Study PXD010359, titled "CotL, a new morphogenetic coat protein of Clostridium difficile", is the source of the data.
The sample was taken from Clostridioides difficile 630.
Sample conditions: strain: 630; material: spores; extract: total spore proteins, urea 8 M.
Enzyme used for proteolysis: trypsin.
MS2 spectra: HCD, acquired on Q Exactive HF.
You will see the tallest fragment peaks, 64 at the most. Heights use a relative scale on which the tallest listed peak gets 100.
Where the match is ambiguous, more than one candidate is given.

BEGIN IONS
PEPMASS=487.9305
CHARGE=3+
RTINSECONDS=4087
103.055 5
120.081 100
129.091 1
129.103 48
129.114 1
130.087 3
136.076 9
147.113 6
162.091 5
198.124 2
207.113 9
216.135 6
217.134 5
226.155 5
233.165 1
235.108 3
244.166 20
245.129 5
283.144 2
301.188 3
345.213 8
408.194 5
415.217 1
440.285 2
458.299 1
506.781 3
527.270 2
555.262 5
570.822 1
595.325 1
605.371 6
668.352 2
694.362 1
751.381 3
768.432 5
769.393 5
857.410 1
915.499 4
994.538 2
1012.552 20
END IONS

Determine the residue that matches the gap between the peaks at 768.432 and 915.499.
A gap of 147.067 fits phenylalanine (F), residue mass 147.068.

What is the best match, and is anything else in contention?
FSSKPFYFITPK (secure, 99%)

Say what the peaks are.
Imm-F	120.081
y1-H2O	129.103
y8	1012.552
y2	244.166
Imm-Y	136.076
a2	207.113
y3	345.213
int(SK)	216.135
y1	147.113
y5	605.371
y6	768.432
y2-H2O	226.155
int(PF-CO)	217.134
int(PF)	245.129
int(PFY)	408.194
int(PFYF)	555.262
int(PFYFIT)	769.393
y7	915.499
y1-NH3	130.087
b2	235.108
y8^2+	506.781
y8-H2O	994.538
int(SK-H2O)	198.124
y4-H2O	440.285
y4	458.299
y9^2+	570.822
b6	694.362

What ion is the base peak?
The ion Imm-F gives the peak at m/z 120.081; it corresponds to the immonium ion of phenylalanine.

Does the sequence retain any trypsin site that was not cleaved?
The peptide contains none.

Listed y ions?
y1, y2, y3, y4, y5, y6, y7, y8 and y9.

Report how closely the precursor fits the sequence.
Theoretical m/z 487.9307; mass error -0.5 ppm.